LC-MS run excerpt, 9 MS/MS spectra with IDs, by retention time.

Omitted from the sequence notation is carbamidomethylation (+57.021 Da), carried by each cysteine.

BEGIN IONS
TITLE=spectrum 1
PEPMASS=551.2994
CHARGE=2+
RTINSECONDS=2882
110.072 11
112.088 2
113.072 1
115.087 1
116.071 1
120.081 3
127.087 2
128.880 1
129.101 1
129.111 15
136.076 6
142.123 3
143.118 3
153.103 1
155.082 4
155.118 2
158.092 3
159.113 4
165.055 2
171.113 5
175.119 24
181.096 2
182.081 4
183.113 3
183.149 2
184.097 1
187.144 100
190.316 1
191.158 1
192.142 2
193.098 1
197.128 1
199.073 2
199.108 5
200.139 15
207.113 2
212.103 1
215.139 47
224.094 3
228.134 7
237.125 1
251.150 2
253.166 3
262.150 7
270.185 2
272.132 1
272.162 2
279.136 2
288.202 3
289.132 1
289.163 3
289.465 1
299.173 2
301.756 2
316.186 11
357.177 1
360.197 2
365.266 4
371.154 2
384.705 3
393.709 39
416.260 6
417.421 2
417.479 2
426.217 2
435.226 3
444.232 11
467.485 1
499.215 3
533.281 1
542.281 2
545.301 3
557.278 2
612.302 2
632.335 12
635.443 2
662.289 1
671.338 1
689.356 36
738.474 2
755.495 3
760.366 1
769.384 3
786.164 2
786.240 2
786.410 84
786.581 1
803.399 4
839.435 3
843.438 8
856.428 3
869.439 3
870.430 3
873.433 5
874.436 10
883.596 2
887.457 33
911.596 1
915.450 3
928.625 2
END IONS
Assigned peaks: 175.119 [y1 +R] | 288.202 [y2 +I] | 416.260 [y3 +Q] | 545.301 [y4 +E] | 632.335 [y5 +S] | 689.356 [y6 +G] | 786.410 [y7 +P] | 393.709 [y7^2] | 887.457 [y8 +T] | 444.232 [y8^2] | 215.139 [b2 +TI] | 316.186 [b3 +T] | 158.092 [y1-17] | 769.384 [y7-17] | 384.705 [y7-18^2] | 869.439 [y8-18] | 870.430 [y8-17] | 435.226 [y8-18^2] | 197.128 [b2-18] | 187.144 [a2] | 127.087 [int PG-28] | 155.082 [int PG] | 171.113 [int TP-28] | 181.096 [int TP-18] | 199.108 [int TP] | 371.154 [int PGSE] | 499.215 [int PGSEQ] | 612.302 [int PGSEQI] | 112.088 [immonium R-17]
Candidate: TITPGSEQIR 99%
Calculated mass: 1100.5826 Da
Mass error: +1.5 ppm
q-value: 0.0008
Measured neutral mass: 1100.584 Da

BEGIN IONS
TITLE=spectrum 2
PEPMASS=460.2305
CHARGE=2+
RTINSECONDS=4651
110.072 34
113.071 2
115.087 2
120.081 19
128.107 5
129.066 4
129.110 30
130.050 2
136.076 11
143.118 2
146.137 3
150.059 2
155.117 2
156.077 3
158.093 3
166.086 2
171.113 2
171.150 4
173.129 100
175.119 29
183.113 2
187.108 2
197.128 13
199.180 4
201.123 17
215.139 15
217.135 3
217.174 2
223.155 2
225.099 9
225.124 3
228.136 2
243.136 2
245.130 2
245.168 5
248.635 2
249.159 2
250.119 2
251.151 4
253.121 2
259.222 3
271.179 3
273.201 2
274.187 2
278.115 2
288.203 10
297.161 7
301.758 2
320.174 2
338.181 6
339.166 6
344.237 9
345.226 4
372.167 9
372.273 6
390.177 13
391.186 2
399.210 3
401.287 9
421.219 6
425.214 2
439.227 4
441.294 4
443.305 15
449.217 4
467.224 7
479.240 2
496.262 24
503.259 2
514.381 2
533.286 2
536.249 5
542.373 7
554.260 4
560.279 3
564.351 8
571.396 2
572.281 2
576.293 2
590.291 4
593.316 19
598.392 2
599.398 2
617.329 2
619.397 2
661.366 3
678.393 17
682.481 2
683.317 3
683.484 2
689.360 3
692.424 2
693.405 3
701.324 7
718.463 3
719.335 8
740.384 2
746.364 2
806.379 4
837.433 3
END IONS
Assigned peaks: 166.086 [y1 +F] | 253.121 [y2 +S] | 390.177 [y3 +H] | 503.259 [y4 +L] | 590.291 [y5 +S] | 719.335 [y6 +E] | 201.123 [b2 +SL] | 372.167 [y3-18] | 572.281 [y5-18] | 701.324 [y6-18] | 183.113 [b2-18] | 173.129 [a2] | 320.174 [int SLH-18] | 338.181 [int SLH] | 425.214 [int SLHS] | 467.224 [int ESLH] | 110.072 [immonium H] | 120.081 [immonium F]
Candidate: SLESLHSF 90%
Calculated mass: 918.4447 Da
Mass error: +1.9 ppm
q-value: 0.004
Measured neutral mass: 918.446 Da

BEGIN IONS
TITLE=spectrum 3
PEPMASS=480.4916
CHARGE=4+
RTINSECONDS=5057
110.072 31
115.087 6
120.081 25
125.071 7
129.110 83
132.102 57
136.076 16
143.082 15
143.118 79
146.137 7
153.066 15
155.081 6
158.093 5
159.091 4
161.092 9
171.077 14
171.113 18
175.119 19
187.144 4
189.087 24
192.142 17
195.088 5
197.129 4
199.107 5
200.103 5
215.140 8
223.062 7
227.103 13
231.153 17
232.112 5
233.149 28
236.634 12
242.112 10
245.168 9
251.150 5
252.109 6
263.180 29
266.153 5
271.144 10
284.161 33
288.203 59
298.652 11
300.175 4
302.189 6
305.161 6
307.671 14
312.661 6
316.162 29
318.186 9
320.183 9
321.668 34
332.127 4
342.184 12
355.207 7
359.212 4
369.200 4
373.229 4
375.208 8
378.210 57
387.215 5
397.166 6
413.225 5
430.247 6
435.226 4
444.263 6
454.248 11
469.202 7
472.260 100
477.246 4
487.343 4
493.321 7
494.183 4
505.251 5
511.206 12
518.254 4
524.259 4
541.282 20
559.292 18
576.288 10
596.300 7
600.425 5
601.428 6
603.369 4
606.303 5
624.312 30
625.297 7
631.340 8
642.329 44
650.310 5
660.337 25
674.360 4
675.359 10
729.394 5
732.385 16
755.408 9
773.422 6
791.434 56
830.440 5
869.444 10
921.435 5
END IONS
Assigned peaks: 175.119 [y1 +R] | 288.203 [y2 +I] | 518.254 [y4 +DD] | 631.340 [y5 +L] | 732.385 [y6 +T] | 869.444 [y7 +H] | 435.226 [y7^2] | 397.166 [b3 +CVH] | 511.206 [b5 +GG] | 158.093 [y1-17] | 596.300 [y10-17^2] | 232.112 [a2] | 110.072 [immonium H]
Candidate: CVHGGLSPEIHTLDDIR 90%
Calculated mass: 1917.9367 Da
Mass error: +0.3 ppm
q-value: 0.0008
Measured neutral mass: 1917.937 Da

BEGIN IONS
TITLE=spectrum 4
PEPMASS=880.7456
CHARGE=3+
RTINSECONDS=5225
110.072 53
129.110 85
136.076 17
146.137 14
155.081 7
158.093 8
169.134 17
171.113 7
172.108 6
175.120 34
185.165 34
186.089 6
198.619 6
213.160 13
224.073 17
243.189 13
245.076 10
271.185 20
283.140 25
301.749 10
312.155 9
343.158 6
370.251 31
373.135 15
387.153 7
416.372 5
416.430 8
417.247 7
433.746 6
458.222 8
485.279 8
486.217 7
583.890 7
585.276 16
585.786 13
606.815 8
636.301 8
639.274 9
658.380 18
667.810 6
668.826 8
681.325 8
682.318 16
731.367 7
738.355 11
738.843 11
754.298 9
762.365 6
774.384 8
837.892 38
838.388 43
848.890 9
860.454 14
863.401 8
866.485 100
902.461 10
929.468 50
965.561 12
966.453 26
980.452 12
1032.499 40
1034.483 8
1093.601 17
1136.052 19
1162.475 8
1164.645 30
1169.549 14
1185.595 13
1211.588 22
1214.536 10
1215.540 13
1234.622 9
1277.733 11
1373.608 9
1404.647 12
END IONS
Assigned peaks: 175.120 [y1 +R] | 417.247 [y3 +LE] | 658.380 [y5 +LQ] | 860.454 [y7 +SD] | 1032.499 [y9 +GD] | 1169.549 [y10 +H] | 585.276 [y10^2] | 738.843 [y13^2 +GSY] | 837.892 [y15^2 +PT] | 980.452 [y18^2 +GID] | 1214.536 [y22^2] | 213.160 [b2 +VI] | 681.325 [b6] | 738.355 [b7 +G] | 966.453 [b9 +ID] | 158.093 [y1-17] | 185.165 [a2] | 110.072 [immonium H] | 136.076 [immonium Y] | 838.388 [y15^2 iso1]
Candidate: VISDEHGIDPTGSYHGDSDLQLER 90%
Calculated mass: 2639.2100 Da
Mass error: +1.9 ppm
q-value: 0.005
Measured neutral mass: 2639.215 Da

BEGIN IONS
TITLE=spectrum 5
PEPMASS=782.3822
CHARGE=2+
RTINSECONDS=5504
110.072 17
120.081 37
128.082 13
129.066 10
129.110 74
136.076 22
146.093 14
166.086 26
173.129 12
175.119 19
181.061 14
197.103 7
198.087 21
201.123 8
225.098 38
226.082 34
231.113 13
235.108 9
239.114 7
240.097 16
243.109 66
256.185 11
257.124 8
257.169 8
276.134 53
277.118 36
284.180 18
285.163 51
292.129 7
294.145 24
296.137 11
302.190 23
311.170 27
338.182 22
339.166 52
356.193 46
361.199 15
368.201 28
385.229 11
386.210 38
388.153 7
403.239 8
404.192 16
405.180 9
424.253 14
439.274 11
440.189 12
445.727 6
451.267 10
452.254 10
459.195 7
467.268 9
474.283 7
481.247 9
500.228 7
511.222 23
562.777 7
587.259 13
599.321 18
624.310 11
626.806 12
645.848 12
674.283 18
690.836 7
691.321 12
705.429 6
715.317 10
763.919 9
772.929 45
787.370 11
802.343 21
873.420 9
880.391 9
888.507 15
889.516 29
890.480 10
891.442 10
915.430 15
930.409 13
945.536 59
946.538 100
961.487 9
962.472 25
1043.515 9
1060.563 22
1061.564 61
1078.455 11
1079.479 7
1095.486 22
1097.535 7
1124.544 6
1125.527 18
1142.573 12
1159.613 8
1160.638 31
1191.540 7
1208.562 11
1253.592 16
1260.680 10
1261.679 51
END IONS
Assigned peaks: 166.086 [y1 +F] | 294.145 [y2 +Q] | 880.391 [y7] | 1095.486 [y9 +SQ] | 1208.562 [y10 +L] | 243.109 [b2 +QN] | 356.193 [b3 +L] | 276.134 [y2-18] | 277.118 [y2-17] | 404.192 [y3-18] | 405.180 [y3-17] | 1078.455 [y9-17] | 1191.540 [y10-17] | 225.098 [b2-18] | 226.082 [b2-17] | 338.182 [b3-18] | 339.166 [b3-17] | 451.267 [b4-18] | 452.254 [b4-17] | 445.727 [b8-18^2] | 961.487 [b9-18] | 962.472 [b9-17] | 481.247 [b9-18^2] | 1124.544 [b10-18] | 1125.527 [b10-17] | 562.777 [b10-18^2] | 1253.592 [b11-17] | 626.806 [b11-18^2] | 690.836 [b12-18^2] | 296.137 [int SHA] | 440.189 [int SQSH] | 459.195 [int SHAY] | 500.228 [int HAYQ] | 110.072 [immonium H] | 120.081 [immonium F] | 136.076 [immonium Y]
Candidate: QNLLSQSHAYQQF 99%
Calculated mass: 1562.7478 Da
Mass error: +1.3 ppm
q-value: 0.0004
Measured neutral mass: 1562.750 Da

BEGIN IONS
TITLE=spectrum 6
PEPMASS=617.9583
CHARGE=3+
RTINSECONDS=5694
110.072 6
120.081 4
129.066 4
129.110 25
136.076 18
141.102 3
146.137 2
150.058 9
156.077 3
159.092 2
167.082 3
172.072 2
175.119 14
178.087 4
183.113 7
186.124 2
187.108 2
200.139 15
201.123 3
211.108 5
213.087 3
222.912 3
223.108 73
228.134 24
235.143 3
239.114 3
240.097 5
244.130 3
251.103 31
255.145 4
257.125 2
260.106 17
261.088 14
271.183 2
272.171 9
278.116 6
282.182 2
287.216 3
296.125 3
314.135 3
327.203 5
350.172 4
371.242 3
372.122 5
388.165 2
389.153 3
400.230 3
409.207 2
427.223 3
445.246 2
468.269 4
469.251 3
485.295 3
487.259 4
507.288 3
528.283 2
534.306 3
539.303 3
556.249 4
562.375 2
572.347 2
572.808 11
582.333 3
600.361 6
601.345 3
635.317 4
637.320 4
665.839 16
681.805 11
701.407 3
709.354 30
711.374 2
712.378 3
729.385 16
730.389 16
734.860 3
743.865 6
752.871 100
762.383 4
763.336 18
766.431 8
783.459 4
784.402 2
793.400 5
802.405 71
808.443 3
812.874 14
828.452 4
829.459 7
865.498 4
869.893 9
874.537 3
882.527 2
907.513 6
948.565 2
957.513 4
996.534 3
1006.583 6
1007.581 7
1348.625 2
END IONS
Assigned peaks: 175.119 [y1 +R] | 272.171 [y2 +P] | 371.242 [y3 +V] | 186.124 [y3^2] | 534.306 [y4 +Y] | 762.383 [y7 +GGN] | 681.805 [y12^2] | 763.336 [y13^2 +Y] | 812.874 [y14^2 +V] | 869.893 [y15^2 +N] | 228.134 [b2 +IN] | 327.203 [b3 +V] | 255.145 [y2-17] | 211.108 [b2-17] | 635.317 [b5-18] | 200.139 [a2] | 136.076 [immonium Y]
Candidate: INVYYNEATGGNYVPR and a sodium ion in place of a proton (+21.982 Da), position not fixed by the fragments 90%
Measured neutral mass: 1850.853 Da

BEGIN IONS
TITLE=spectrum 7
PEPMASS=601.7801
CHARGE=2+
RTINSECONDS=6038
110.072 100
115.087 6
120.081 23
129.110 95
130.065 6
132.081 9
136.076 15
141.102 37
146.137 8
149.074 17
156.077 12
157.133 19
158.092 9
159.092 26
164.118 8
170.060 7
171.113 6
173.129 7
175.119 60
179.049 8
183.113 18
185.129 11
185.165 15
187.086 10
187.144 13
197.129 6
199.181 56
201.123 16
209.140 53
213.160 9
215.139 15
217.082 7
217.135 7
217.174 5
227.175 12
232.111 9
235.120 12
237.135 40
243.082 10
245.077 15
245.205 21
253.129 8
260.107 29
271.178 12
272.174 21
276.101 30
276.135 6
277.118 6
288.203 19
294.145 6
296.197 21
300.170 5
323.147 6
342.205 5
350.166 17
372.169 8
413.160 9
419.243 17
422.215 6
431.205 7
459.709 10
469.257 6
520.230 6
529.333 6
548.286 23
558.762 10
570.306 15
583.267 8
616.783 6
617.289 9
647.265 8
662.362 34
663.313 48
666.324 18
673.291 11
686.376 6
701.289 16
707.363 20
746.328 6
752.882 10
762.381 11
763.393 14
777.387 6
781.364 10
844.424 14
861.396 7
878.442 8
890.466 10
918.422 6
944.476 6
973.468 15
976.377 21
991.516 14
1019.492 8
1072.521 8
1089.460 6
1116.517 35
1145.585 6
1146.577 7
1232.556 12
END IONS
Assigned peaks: 179.049 [y1 +C] | 276.101 [y2 +P] | 413.160 [y3 +H] | 647.265 [y5 +SF] | 746.328 [y6 +V] | 976.377 [y8 +DD] | 1089.460 [y9 +L] | 227.175 [b2 +LL] | 342.205 [b3 +D] | 199.181 [a2] | 110.072 [immonium H] | 120.081 [immonium F]
Candidate: LLDDVSFHPC 90%
Calculated mass: 1201.5438 Da
Mass error: +1.6 ppm
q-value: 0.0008
Measured neutral mass: 1201.546 Da

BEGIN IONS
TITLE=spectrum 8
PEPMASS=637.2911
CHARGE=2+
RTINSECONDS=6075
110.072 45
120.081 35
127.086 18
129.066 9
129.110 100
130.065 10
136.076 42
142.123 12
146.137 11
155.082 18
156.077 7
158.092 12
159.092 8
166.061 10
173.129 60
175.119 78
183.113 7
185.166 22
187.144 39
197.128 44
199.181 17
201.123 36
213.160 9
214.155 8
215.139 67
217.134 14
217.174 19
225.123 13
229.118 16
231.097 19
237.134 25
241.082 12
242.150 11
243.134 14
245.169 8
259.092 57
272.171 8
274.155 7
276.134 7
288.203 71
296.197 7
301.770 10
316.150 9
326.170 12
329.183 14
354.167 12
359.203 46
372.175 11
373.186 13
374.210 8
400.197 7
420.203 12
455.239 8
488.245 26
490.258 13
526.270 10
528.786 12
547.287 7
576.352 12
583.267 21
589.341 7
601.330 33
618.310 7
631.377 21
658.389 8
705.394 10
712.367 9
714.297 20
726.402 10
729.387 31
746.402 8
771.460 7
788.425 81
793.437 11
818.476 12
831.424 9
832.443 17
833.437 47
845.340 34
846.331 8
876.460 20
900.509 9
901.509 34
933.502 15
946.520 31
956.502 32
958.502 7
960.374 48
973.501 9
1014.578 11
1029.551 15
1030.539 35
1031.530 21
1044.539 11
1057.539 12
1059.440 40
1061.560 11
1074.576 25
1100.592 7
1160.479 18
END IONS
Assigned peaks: 175.119 [y1 +R] | 420.203 [y4 +GGM] | 583.267 [y5 +Y] | 714.297 [y6 +M] | 845.340 [y7 +M] | 960.374 [y8 +D] | 1059.440 [y9 +V] | 1160.479 [y10 +T] | 215.139 [b2 +IT] | 158.092 [y1-17] | 197.128 [b2-18] | 296.197 [b3-18] | 187.144 [a2] | 316.150 [int TVD] | 136.076 [immonium Y]
Candidate: ITVDMMYGGMR 99%
Calculated mass: 1272.5665 Da
Mass error: +0.9 ppm
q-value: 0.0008
Measured neutral mass: 1272.568 Da

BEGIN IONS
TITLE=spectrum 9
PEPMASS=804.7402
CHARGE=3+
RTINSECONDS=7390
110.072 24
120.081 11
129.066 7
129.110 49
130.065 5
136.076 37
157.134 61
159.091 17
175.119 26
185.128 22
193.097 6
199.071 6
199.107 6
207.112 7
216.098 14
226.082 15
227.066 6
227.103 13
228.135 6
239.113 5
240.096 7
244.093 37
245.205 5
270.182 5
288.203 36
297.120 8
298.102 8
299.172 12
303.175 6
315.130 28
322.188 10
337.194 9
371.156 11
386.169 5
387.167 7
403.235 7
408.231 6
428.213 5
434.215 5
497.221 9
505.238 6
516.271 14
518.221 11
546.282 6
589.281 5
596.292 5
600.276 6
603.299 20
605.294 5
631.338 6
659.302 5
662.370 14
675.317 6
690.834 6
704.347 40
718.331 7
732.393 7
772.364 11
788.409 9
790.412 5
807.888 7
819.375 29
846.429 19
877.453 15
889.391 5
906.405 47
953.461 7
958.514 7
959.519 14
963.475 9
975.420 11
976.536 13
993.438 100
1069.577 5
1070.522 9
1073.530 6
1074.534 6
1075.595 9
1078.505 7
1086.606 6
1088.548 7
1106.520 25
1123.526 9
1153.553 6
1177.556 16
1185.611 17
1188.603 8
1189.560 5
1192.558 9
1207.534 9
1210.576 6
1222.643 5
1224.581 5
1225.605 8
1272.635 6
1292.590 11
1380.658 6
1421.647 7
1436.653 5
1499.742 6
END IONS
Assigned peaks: 175.119 [y1 +R] | 288.203 [y2 +I] | 403.235 [y3 +D] | 631.338 [y5 +LD] | 732.393 [y6 +T] | 846.429 [y7 +N] | 959.519 [y8 +I] | 1088.548 [y9 +E] | 1185.611 [y10 +P] | 1272.635 [y11 +S] | 1499.742 [y14 +GGL] | 239.113 [b2-18] | 240.096 [b2-17] | 387.167 [b3-17] | 659.302 [b5-18] | 505.238 [b9-18^2] | 1123.526 [b10-17] | 1210.576 [b11-17] | 605.294 [b11-18^2] | 1436.653 [b13-17] | 718.331 [b13-18^2] | 110.072 [immonium H] | 120.081 [immonium F]
Candidate: QQFLCVHGGLSPEINTLDDIR 99%
Calculated mass: 2411.1903 Da
Mass error: +3.5 ppm
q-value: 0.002
Measured neutral mass: 2411.199 Da

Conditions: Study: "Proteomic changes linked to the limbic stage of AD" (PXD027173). The sample was sourced from Homo sapiens. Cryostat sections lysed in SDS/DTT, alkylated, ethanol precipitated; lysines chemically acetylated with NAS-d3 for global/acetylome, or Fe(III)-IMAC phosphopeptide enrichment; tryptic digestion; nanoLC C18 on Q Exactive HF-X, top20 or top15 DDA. The sample: material: brain tissue, entorhinal cortex; clinical group: Alzheimer's disease (Braak stage III-IV); extract: NAS-d3 chemical acetylation, unenriched peptides (global proteome and acetylome). Proteolysis: trypsin. The fragmentation method was HCD.